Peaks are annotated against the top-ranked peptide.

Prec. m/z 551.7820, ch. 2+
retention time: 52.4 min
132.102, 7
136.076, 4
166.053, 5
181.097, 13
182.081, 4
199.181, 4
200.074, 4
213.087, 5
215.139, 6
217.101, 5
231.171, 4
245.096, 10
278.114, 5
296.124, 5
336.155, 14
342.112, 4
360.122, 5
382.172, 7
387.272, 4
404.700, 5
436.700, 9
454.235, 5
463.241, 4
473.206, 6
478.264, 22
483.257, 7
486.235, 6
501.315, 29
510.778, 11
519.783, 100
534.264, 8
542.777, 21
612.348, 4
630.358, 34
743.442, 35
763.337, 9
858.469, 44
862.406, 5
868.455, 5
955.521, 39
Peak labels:
y1	132.102
y2	231.171
y3	387.272
y4	501.315
y5	630.358
y6	743.442
y7	858.469
y8	955.521
y8^2	478.264
b2	245.096
b3	360.122
b4	473.206
b7^2	436.700
b8^2	486.235
y5-H2O	612.348
b2-CH4SO	181.097
b3-CH4SO	296.124
b3-H2O	342.112
a2	217.101
parent-CH4SO^2	519.783
parent-H2O^2	542.777
internal PD	213.087
Proposed sequence: M[Oxidation]PDLENRVL 99%
Formula: C46H79N13O16S
Share of listed intensity explained: 79%
Taxon: Homo sapiens
Order taken from the database: none

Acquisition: Source organism: Homo sapiens. Protease: none. Acquisition: HCD on Orbitrap Fusion Lumos.